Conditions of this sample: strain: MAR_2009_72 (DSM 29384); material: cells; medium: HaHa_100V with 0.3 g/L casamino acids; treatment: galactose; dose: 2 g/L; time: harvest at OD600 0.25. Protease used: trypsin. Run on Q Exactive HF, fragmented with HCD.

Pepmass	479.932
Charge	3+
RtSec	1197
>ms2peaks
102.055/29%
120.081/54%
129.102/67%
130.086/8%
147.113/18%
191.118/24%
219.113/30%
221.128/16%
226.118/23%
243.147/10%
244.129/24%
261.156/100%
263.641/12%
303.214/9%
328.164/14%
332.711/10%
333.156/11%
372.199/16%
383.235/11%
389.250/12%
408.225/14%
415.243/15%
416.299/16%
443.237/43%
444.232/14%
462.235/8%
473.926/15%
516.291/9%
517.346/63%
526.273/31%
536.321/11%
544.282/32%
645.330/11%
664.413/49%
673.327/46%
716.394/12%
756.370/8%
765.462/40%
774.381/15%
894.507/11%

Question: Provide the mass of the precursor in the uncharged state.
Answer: Mass (neutral) 1436.774 Da, computed as (m/z − 1.00728) × 3.

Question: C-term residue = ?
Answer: K, lysine.

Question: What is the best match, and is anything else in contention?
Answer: RGTGATETFTIRK (99%)

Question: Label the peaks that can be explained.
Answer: 102.055 imm. E, 120.081 imm. F, 129.102 y1-H2O, 130.086 y1-NH3, 147.113 y1, 263.641 b6-H2O 2+, 303.214 y2, 328.164 b7-H2O 2+, 332.711 y5 2+, 372.199 b4, 383.235 y6 2+, 415.243 a5, 416.299 y3, 443.237 b5, 473.926 precursor-H2O 3+, 516.291 a6, 517.346 y4, 526.273 b6-H2O, 544.282 b6, 645.330 a7, 664.413 y5, 673.327 b7, 756.370 b8-H2O, 765.462 y6, 774.381 b8, 894.507 y7